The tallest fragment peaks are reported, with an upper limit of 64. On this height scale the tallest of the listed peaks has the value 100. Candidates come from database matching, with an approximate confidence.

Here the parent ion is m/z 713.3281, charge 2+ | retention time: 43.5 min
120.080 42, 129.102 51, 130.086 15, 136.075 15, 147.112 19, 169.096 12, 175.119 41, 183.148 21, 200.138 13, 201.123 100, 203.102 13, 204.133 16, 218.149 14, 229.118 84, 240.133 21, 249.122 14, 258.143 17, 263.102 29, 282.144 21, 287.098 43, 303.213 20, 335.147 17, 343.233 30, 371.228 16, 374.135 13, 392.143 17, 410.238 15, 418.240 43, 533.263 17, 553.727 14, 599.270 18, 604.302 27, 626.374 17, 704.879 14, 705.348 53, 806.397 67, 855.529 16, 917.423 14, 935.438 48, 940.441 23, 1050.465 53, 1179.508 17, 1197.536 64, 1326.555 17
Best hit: VEFDETTADDRK
P(correct): 99%
Modified residues: none | Precursor error: -0.2 ppm | Matched intensity: 64% | Backbone bonds with an ion: 10 of 11 | Organism: Homo sapiens | Observed mass: 1424.642 Da | Order not fixed by the main ion series: V1-E2
Fragment matches:
120.080 42 imm F, 129.102 51 y1-H2O, 130.086 15 y1-NH3, 136.075 15 unassigned, 147.112 19 y1, 169.096 12 unassigned, 175.119 41 unassigned, 183.148 21 unassigned, 200.138 13 unassigned, 201.123 100 a2, 203.102 13 TT internal, 204.133 16 unassigned, 218.149 14 unassigned, 229.118 84 b2, 240.133 21 unassigned, 249.122 14 unassigned, 258.143 17 unassigned, 263.102 29 FD internal, 282.144 21 unassigned, 287.098 43 unassigned, 303.213 20 y2, 335.147 17 unassigned, 343.233 30 unassigned, 371.228 16 unassigned, 374.135 13 EFD-H2O internal, 392.143 17 EFD internal, 410.238 15 unassigned, 418.240 43 y3, 533.263 17 y4, 553.727 14 unassigned, 599.270 18 y10++, 604.302 27 y5, 626.374 17 unassigned, 704.879 14 unassigned, 705.348 53 y6, 806.397 67 y7, 855.529 16 unassigned, 917.423 14 y8-H2O, 935.438 48 y8, 940.441 23 unassigned, 1050.465 53 y9, 1179.508 17 unassigned, 1197.536 64 y10, 1326.555 17 unassigned

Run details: Organism of origin: Homo sapiens. Sample details: clinical group: histologically normal; time: adult; material: heart; extract: SDS-PAGE gel protein fractionation; method: gel fractionation, LTQ Orbitrap Elite; fraction: 21. Precursor fragmentation: HCD.